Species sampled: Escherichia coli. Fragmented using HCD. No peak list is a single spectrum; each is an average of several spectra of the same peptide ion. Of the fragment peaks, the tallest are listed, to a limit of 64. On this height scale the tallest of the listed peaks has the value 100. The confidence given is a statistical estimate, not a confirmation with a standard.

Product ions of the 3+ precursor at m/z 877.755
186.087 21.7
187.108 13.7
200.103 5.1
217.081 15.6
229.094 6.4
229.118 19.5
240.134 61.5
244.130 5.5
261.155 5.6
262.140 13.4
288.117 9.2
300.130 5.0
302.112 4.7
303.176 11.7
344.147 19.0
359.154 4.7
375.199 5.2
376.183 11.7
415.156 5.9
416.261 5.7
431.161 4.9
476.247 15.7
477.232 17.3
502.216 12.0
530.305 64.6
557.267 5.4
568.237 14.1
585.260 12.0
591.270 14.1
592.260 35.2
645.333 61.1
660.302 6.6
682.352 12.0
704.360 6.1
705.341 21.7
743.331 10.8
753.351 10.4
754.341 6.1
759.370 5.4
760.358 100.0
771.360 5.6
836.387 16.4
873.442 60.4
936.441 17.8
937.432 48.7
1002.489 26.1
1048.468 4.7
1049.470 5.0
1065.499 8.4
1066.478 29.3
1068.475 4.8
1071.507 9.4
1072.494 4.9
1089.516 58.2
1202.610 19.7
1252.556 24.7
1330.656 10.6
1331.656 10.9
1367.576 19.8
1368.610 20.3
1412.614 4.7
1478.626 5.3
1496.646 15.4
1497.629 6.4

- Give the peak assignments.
  186.09 b2, 187.11 internal SV, 200.10 internal AQ, 217.08 internal SE, 229.12 internal IN[Deamidated], 288.12 internal TEG, 300.13 b3, 303.18 y2, 344.15 internal IN[Deamidated]N[Deamidated], 359.15 internal TEGA, 415.16 b4, 416.26 y3, 530.31 y4, 557.27 a6, 568.24 b6-NH3, 585.26 b6, 645.33 y5, 743.33 y6-NH3, 753.35 b8-H2O, 754.34 b8-NH3, 760.36 y6, 771.36 b8, 873.44 y7, 1002.49 y8, 1071.51 b11, 1072.49 y9-NH3, 1089.52 y9, 1202.61 y10, 1330.66 y12, 1331.66 y12 iso1

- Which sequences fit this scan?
  #1 NANDGISVAQTTEGALSEIN[Deamidated]N[Deamidated]NLQR: probable, 85%
#2 NANDGISVAQTTEGALSEIN[Deamidated]NN[Deamidated]LQR: unlikely, 10%
The doubt is over which residue is modified.